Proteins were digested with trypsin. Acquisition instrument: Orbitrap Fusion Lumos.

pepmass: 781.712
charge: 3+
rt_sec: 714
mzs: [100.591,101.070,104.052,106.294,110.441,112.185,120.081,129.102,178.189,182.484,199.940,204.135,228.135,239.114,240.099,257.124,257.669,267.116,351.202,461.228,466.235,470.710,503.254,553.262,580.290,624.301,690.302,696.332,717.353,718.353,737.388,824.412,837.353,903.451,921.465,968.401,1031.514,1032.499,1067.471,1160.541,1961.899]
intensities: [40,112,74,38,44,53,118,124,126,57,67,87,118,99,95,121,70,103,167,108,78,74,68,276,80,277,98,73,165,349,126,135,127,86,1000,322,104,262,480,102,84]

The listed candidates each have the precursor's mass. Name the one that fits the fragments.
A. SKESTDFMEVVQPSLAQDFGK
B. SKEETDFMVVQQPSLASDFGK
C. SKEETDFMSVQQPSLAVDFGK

Selected: B, SKEETDFMVVQQPSLASDFGK.

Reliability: 0.99
Peak labels: [(101.07, "imm Q"), (104.05, "imm M"), (120.08, "imm F"), (129.10, "y1-H2O+"), (204.14, "y2+"), (228.14, "internal-VQ"), (257.12, "internal-QQ"), (351.20, "y3+"), (461.23, "y9++"), (466.24, "y4+"), (553.26, "y5+"), (580.29, "y11-H2O++"), (624.30, "y6+"), (690.30, "b6+"), (737.39, "y7+"), (824.41, "y8+"), (837.35, "b7+"), (903.45, "y9-H2O+"), (921.47, "y9+"), (968.40, "b8+"), (1031.51, "y10-H2O+"), (1032.50, "y10-NH3+"), (1067.47, "b9+"), (1160.54, "y11-NH3+")]